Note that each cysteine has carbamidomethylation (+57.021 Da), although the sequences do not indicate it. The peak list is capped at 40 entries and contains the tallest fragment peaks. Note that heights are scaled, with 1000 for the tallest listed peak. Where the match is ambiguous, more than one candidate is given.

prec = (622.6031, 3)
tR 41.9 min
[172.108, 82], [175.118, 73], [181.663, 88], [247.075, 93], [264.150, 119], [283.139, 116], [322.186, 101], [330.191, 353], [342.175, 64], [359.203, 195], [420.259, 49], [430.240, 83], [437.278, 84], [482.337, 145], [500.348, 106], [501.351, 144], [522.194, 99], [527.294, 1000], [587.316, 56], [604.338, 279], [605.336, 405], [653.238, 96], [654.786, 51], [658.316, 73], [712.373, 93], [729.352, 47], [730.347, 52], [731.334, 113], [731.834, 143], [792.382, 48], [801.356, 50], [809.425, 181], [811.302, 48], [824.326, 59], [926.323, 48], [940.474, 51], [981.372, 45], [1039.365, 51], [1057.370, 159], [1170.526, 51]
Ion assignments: 175.118 (y1), 359.203 (y3), 430.240 (y4), 527.294 (y5), 264.150 (y5(2+)), 712.373 (y7), 809.425 (y8), 940.474 (y9), 1170.526 (y11), 731.334 (y14(2+)), 247.075 (b2), 811.302 (b8), 926.323 (b9), 1057.370 (b10), 342.175 (y3-17), 801.356 (y16-18(2+)), 1039.365 (b10-18), 283.139 (internal-PGQ), 522.194 (internal-PGHDD), 653.238 (internal-PGHDDM), 731.834 (y14(2+) iso1)
Proposed peptides:
1) MDGTPGHDDMPGQPAPSR	0.99
Elemental formula: C75H116N24O28S2; Monoisotopic mass: 1864.7832 Da; Mass error: +2.3 ppm; Intensity explained: 56%; Cleavages seen: 11 of 17; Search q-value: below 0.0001; From protein: Probable O-methyltransferase Rv1220c (Rv1220c, P9WJZ7); Protein positions: 1-18; Taxon: Mycobacterium tuberculosis; Neutral mass: 1864.787 Da; Order not shown by the fragments: M1-D2, G3-T4, P5-H7, G12-Q13, P16-S17

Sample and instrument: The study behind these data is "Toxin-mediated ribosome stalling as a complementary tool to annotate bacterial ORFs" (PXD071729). Derived from Mycobacterium tuberculosis H37Rv. Enzymatic digestion was performed using trypsin. Instrument of acquisition: Orbitrap Eclipse.